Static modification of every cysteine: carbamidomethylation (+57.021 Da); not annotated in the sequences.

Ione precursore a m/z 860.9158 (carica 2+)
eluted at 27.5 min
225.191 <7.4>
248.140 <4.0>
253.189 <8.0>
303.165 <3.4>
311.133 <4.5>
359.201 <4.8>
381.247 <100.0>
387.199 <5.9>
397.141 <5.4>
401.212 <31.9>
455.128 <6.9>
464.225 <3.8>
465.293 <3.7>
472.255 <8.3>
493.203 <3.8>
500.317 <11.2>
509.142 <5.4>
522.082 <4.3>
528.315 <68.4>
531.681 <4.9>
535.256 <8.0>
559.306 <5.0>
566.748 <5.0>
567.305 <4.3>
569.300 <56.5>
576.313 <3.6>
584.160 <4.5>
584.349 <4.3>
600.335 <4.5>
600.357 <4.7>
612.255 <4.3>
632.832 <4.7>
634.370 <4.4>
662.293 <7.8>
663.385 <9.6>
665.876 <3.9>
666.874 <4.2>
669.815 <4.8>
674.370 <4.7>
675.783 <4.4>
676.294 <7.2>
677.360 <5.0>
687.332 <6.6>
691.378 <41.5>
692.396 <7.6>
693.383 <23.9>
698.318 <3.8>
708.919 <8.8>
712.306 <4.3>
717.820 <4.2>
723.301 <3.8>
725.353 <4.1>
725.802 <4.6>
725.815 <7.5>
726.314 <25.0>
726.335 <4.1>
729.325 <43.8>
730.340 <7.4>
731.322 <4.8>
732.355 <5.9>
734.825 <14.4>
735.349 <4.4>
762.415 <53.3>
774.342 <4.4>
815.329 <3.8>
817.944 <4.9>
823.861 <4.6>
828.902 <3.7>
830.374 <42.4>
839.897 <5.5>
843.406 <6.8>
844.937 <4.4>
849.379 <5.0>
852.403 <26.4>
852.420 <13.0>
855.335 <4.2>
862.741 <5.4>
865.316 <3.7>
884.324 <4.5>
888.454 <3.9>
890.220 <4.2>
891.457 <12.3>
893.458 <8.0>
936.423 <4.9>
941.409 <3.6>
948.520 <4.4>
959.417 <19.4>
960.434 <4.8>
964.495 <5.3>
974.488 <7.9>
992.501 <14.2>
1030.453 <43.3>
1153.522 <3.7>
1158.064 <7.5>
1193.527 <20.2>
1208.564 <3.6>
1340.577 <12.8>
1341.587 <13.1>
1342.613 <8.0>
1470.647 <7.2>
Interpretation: (+26.02)-LLQFYAETCPAPER
Estimated confidence: probable, 90%
Monoisotopic mass: 1719.8290 Da | Precursor error: -7.0 ppm | Cleavages seen: 9 of 13 | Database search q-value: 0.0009 | Residues the ladder does not order: L1-L2, P10-A11, P12-R14
Peak assignments:
y3 401.21
y5 569.30
y6 729.33
y7 830.37
y8 959.42
y9 1030.45
y10 1193.53
y11 1340.58
y12 2+ 734.83
b2 253.19
b3 381.25
b4 528.32
b5 691.38
b6 762.42
b7 891.46
b8 992.50
y6-NH3 712.31
y8-H2O 941.41
y12-H2O 2+ 725.82
y12-NH3 2+ 726.31
b8-H2O 974.49
a2 225.19
a4 500.32
a5 663.39
p-NH3 2+ 852.40
y11 isotope 1341.59

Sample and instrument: Species: Homo sapiens. Cleaved with trypsin. MS used: Bruker Daltonics timsTOF series.